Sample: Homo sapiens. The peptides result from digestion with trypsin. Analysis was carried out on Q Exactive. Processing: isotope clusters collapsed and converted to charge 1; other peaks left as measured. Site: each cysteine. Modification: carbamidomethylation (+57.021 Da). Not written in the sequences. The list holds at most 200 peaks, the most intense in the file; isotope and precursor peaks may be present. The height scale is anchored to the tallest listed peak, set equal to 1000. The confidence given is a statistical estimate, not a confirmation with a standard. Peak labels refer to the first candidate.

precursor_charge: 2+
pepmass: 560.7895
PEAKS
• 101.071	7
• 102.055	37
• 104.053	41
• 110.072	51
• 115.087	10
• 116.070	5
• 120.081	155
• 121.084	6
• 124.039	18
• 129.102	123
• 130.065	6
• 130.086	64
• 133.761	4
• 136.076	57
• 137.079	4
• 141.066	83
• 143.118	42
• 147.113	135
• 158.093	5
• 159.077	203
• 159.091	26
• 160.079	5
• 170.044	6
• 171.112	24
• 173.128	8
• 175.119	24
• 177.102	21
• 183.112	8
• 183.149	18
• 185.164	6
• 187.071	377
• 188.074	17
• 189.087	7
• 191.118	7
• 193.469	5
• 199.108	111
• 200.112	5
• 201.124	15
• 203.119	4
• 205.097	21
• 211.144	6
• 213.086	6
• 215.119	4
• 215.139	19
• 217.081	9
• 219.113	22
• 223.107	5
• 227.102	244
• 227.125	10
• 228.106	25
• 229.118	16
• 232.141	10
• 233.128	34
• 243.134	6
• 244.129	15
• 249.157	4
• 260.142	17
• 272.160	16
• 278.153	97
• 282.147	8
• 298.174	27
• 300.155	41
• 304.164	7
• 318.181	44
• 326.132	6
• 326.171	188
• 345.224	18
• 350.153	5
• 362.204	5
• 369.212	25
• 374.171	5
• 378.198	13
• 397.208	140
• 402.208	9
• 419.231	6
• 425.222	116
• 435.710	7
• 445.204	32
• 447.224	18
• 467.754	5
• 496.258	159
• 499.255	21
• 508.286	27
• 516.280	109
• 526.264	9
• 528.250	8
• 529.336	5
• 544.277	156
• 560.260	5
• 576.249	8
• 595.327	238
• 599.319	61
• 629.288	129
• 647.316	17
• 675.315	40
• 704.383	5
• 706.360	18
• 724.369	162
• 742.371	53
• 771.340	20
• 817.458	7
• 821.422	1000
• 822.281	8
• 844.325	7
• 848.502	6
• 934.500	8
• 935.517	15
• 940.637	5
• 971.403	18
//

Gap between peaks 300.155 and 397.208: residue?
Here the gap is 97.053, a match for proline (P) with its residue mass of 97.053.

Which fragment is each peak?
* 147.113 = y1
* 278.153 = y2
* 425.222 = y3
* 496.258 = y4
* 595.327 = y5
* 724.369 = y6
* 821.422 = y7
* 934.500 = y8
* 467.754 = y8²⁺
* 187.071 = b2
* 300.155 = b3
* 397.208 = b4
* 129.102 = y1-H2O
* 130.086 = y1-NH3
* 260.142 = y2-H2O
* 706.360 = y6-H2O
* 402.208 = y7-H2O²⁺
* 282.147 = b3-H2O
* 159.077 = a2
* 272.160 = a3
* 369.212 = a4
* 143.118 = VA-CO internal
* 171.112 = VA internal
* 183.149 = IP-CO internal
* 191.118 = AF-CO internal
* 199.108 = PE-CO internal
* 201.124 = EV-CO internal
* 211.144 = IP internal
* 215.139 = EI-CO internal
* 219.113 = AF internal
* 227.102 = PE internal
* 229.118 = EV internal
* 243.134 = EI internal
* 318.181 = VAF internal
* 326.171 = PEV internal
* 350.153 = AFM internal
* 447.224 = EVAF internal
* 544.277 = PEVAF internal
* 675.315 = PEVAFM internal
* 102.055 = E immonium
* 104.053 = M immonium
* 120.081 = F immonium
* 121.084 = F immonium M+1
* 160.079 = a2 M+1
* 188.074 = b2 M+1
* 200.112 = PE-CO internal M+1
* 228.106 = PE internal M+1

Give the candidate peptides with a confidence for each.
1) GEIPEVAFMK | high

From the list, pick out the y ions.
y1, y2, y3, y4, y5, y6, y7 and y8.